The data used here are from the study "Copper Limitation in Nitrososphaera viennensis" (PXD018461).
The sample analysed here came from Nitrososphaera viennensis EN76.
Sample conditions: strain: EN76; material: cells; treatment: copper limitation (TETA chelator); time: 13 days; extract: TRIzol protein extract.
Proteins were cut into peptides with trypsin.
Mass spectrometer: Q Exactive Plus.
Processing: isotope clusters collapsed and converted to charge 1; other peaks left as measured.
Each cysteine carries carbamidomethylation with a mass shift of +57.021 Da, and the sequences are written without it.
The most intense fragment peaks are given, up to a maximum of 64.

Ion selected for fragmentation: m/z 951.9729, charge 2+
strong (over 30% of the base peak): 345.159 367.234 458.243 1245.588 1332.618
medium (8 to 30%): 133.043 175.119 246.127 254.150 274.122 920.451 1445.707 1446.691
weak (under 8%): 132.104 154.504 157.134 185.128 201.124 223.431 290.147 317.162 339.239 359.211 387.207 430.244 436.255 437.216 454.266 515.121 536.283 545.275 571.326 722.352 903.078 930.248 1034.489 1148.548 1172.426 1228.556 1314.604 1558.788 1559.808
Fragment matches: 133.043 is imm(C(cam)), 157.134 is a2, 175.119 is y1, 185.128 is b2, 201.124 is int. IS, 246.127 is int. LC-28, 274.122 is int. LC, 290.147 is y2, 317.162 is a3, 345.159 is b3, 387.207 is int. LCI, 437.216 is y3, 458.243 is b4, 536.283 is y4, 571.326 is b5, 722.352 is y6, 920.451 is y8, 1034.489 is y9, 1148.548 is y10, 1228.556 is y11-17, 1245.588 is y11, 1314.604 is y12-18, 1332.618 is y12, 1445.707 is y13, 1558.788 is y14
Suggested sequence: ALCIISPNNPTGEVFDR - 99%
Elemental formula: C82H131N23O27S
Calculated monoisotopic mass: 1901.9305 Da
Mass error: +0.4 ppm
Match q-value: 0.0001
Stretches of unproven order: A1-L2, P10-T11, G12-E13